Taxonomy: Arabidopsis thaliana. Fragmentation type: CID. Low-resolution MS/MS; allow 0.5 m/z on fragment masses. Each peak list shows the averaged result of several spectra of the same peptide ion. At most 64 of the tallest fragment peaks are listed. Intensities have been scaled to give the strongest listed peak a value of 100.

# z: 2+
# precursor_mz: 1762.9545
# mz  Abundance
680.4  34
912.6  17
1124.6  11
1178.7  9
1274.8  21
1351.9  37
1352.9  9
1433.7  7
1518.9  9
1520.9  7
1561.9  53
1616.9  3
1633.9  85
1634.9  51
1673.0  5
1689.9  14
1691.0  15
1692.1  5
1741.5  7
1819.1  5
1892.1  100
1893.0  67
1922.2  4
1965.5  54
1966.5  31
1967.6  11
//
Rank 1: [iTRAQ8plex]-YPDAQVISLGIGDTTEPIPEVITSAMAK[iTRAQ8plex]
Reliability: 0.90
Elemental formula: C143[13C]14H258N36[15N]2O50S
Theoretical neutral mass: 3523.8945 Da
Backbone bonds with an ion: 7 of 27
Protein match: LL-diaminopimelate aminotransferase, chloroplastic (DAP, Q93ZN9)
Residues: 88-115
Organism: Arabidopsis thaliana
Residues the ladder does not order: Y1-D3, A4-S8, L9-G12, E16-E20, V21-I22, T23-K28
Matched peaks: 680.4 is b3+, 912.6 is y6+, 1124.6 is y8+, 1178.7 is b8+, 1274.8 is b9-NH3+, 1433.7 is a11+, 1518.9 is b12+, 1616.9 is b13-NH3+, 1633.9 is b13+, 1634.9 is b13+ isotope, 1673.0 is y13-NH3+, 1689.9 is y13+, 1691.0 is y13+ isotope, 1819.1 is b15-NH3+, 1892.1 is y15+, 1893.0 is y15+ isotope